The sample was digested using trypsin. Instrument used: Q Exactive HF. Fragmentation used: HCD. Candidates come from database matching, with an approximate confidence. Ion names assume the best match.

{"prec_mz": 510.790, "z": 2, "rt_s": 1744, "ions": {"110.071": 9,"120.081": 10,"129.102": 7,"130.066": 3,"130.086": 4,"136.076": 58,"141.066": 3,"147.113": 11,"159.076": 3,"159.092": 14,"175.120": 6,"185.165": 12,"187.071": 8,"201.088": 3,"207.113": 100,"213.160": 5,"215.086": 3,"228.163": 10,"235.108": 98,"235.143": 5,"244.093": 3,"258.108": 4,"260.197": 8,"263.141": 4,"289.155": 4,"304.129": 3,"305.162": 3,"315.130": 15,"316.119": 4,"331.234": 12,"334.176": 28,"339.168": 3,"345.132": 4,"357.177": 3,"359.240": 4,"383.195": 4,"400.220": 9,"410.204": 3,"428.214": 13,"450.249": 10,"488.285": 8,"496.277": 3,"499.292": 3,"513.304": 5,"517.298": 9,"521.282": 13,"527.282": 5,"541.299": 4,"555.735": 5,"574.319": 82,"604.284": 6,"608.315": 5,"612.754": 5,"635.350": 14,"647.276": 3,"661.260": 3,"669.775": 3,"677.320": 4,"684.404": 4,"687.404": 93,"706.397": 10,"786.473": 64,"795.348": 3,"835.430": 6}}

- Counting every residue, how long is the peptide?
  A total of 10 residues.

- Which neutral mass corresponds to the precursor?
  The neutral mass is 1019.565 Da, from (m/z − 1.00728) × 2.

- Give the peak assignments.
  y1 +K 147.113 | y2 +L 260.197 | y3 +A 331.234 | y5 +GE 517.298 | y6 +G 574.319 | y7 +L 687.404 | y8 +V 786.473 | b2 +AY 235.108 | b3 +V 334.176 | y1-H2O 129.102 | y1-NH3 130.086 | y5-H2O 499.292 | a2 207.113 | GE-CO internal 159.076 | VL-CO internal 185.165 | GE internal 187.071 | EA internal 201.088 | VL internal 213.160 | YV-CO internal 235.143 | GGE internal 244.093 | GEA internal 258.108 | YV internal 263.141 | GGEA internal 315.130 | LGGE internal 357.177 | Y immonium 136.076

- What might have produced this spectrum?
  AYVLGGEALK
Confidence: very strong
Competing matches: n/a

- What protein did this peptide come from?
  Glycerol-3-phosphate phosphatase (PGP, F6ZBD7), residues 121 to 130.

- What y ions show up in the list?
  y1, y2, y3, y5, y6, y7 and y8.

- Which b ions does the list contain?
  b2 and b3.

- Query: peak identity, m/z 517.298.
  For m/z 517.298, the assignment is y5: the last 5 residues (GEALK), charge 1+.